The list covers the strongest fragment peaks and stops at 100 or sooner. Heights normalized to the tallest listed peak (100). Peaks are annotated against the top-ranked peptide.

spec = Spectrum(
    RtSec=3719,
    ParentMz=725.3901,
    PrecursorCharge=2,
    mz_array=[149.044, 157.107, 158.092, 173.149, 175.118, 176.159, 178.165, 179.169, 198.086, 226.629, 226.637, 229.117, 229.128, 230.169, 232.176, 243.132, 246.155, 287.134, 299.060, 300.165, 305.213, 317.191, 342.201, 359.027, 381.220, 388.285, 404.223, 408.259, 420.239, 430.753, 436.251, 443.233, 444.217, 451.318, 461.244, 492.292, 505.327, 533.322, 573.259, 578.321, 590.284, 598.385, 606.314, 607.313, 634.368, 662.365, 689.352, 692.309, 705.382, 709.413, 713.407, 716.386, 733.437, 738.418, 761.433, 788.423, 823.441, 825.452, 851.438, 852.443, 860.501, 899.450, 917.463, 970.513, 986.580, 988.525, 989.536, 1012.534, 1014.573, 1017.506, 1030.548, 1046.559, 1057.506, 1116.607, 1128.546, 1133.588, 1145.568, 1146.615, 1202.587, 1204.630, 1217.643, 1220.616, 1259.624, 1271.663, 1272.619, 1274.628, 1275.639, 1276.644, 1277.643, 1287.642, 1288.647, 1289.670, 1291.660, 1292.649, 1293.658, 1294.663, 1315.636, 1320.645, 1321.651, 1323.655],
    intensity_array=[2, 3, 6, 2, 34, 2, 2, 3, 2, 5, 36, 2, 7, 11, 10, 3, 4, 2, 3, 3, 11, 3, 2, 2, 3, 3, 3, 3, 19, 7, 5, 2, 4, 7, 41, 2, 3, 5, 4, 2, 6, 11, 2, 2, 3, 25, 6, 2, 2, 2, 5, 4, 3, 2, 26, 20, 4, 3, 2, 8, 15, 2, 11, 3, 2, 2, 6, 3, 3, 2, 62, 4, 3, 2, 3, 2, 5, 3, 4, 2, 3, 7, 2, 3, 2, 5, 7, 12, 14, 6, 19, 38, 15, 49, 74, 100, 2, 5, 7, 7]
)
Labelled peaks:
157.11 y1-H2O
158.09 y1-NH3
175.12 y1
229.13 y2-NH3
246.16 y2
287.13 y6-NH3++
300.17 y3-NH3
305.21 intact tag
317.19 y3
342.20 int LEV
404.22 y4
420.24 b1
443.23 y5-H2O
444.22 y5-NH3
461.24 y5
505.33 a2
533.32 b2
573.26 y6-NH3
590.28 y6
634.37 a3
662.37 b3
689.35 y7
716.39 precursor-H2O++
733.44 a4
761.43 b4
788.42 y8
860.50 b5
899.45 y9-H2O
917.46 y9
989.54 b6
1012.53 y10-H2O
1030.55 y10
1046.56 b7
1133.59 b8
1204.63 b9
Sequences that fit: {"(+304.21)-DLEVVEGSAAR": "90%"}
Mods: a TMTpro tag on the N-terminus | Molecular formula: C55[13C]7H105N15[15N]2O22 | Theoretical neutral mass: 1448.7796 Da | Share of listed intensity explained: 38% | Bond coverage: 10 of 10 | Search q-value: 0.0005 | Neutral mass: 1448.766 Da | Residues whose order the peaks leave open: none

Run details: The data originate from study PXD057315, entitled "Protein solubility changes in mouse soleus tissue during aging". Source organism: Mus musculus. Tissue fractions run on short gels, in-gel trypsin digestion, 18-plex TMT labelling, basic pH reverse phase fractionation, nano C18 LC-MS/MS (90 min gradient) on Orbitrap Exploris 480, data-dependent HCD. Conditions of this sample: run type: fraction series; material: soleus muscle; fraction: 30. Cleavage enzyme: trypsin. Instrument: Orbitrap Exploris 480 (fragmentation by HCD).